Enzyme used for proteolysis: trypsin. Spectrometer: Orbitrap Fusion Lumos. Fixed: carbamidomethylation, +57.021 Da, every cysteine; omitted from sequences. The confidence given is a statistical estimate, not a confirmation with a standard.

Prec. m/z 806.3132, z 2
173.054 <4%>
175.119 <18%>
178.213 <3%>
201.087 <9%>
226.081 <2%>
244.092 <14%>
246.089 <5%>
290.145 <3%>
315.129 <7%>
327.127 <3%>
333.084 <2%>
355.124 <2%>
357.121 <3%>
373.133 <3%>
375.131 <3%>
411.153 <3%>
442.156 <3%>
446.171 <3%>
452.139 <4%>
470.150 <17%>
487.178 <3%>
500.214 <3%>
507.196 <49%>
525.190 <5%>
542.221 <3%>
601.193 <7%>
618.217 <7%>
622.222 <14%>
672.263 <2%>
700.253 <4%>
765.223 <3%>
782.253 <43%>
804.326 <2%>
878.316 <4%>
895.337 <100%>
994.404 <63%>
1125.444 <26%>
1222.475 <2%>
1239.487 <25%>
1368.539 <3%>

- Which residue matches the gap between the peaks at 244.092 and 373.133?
  Gap: 129.041 | Match: glutamate (E) | Residue mass: 129.043

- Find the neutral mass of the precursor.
  Evaluating 2 × (m/z − 1.00728) gives 1610.612 Da.

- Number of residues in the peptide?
  Residues: 14.

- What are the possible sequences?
  GDAENMVLCDGCDR, near certain

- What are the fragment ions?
  y7 = 895.337 | y8 = 994.404 | y4 = 507.196 | y6 = 782.253 | y9 = 1125.444 | y10 = 1239.487 | y1 = 175.119 | b5-NH3 = 470.150 | y5 = 622.222 | b3 = 244.092 | int AE = 201.087 | b6 = 618.217 | int AEN = 315.129 | b6-NH3 = 601.193 | int NM = 246.089 | b2 = 173.054 | b7-NH3 = 700.253 | y7-NH3 = 878.316 | int ENM = 375.131 | b5 = 487.178 | y6-NH3 = 765.223 | b4 = 373.133 | int AENM = 446.171 | y2 = 290.145 | y11 = 1368.539 | int ENM-H2O = 357.121 | b3-H2O = 226.081 | int CDG = 333.084 | b4-H2O = 355.124